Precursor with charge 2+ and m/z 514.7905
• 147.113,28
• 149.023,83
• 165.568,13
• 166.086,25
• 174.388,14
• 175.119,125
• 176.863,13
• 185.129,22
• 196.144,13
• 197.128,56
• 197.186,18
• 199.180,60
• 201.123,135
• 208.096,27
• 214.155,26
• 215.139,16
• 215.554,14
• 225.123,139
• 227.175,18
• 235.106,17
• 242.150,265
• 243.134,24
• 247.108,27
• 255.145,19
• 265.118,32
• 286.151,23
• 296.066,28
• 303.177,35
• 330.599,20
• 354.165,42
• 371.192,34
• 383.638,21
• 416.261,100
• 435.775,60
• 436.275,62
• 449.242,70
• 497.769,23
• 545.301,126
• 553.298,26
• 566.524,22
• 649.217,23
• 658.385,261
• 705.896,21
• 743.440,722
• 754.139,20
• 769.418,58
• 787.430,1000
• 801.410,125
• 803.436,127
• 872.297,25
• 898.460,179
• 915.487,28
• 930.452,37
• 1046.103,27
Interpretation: LQELELQR (high, 99%)
Molecular formula: C44H77N13O15; Theoretical neutral mass: 1027.5662 Da; Error: +0.2 ppm; Cleavages seen: 7 of 7; Protein match: A-kinase anchoring protein 17A (Akap17a, A0AAA9WW07); Protein positions: 334-341; Organism: Mus musculus; Residues the ladder does not order: none
Ion assignments: y1 175.119, a2 214.155, int EL-CO 215.139, b2-NH3 225.123, b2 242.150, int EL 243.134, y2-NH3 286.151, y2 303.177, b3-NH3 354.165, b3 371.192, y3 416.261, y7-H2O++ 449.242, y4 545.301, y5 658.385, y6-H2O 769.418, y6 787.430, y7-NH3 898.460, y7 915.487

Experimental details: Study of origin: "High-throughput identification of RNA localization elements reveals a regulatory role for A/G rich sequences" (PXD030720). Material from Mus musculus was analysed. Conditions of this sample: material: RNA pull-down eluate from differentiated neuronal cell lysate; extract: desthiobiotinylated RNA affinity purification. The protease used was trypsin. Instrument used: Q Exactive HF. Fragments with a clear isotope pattern were recalculated as singly charged ions.